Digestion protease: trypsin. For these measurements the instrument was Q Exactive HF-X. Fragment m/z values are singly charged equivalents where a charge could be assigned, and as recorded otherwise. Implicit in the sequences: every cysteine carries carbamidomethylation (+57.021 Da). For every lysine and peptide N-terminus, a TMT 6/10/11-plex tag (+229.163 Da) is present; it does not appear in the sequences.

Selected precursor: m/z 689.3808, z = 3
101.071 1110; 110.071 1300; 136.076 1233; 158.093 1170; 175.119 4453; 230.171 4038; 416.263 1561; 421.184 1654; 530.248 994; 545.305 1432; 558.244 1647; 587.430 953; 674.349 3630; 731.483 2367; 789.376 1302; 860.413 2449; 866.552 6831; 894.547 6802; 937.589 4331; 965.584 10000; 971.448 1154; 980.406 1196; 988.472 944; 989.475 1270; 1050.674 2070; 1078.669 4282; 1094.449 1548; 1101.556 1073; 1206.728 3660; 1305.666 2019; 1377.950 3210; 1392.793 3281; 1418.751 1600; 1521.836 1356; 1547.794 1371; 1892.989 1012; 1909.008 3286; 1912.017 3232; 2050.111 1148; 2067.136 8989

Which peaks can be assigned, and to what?
175.119 = y1, 416.263 = y3, 545.305 = y4, 674.349 = y5, 789.376 = y6, 860.413 = y7, 988.472 = y8, 1101.556 = y9, 587.430 = b1, 731.483 = b3, 894.547 = b4, 965.584 = b5, 1078.669 = b6, 1206.728 = b7, 1392.793 = b9, 1521.836 = b10, 158.093 = y1-17, 971.448 = y8-17, 866.552 = a4, 937.589 = a5, 1050.674 = a6, 101.071 = immonium Q, 136.076 = immonium Y, 230.171 = intact tag

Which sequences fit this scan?
KSGYAIQADEEQLR
ID confidence: high, 99%
Could also be: none

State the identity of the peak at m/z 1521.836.
The ion observed at m/z 1521.836 is b10. It represents the first 10 residues (KSGYAIQADE), charge 1+.

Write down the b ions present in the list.
b1, b3, b4, b5, b6, b7, b9 and b10.

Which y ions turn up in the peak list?
y1, y3, y4, y5, y6, y7, y8 and y9.

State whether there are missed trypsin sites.
1 found, after K1.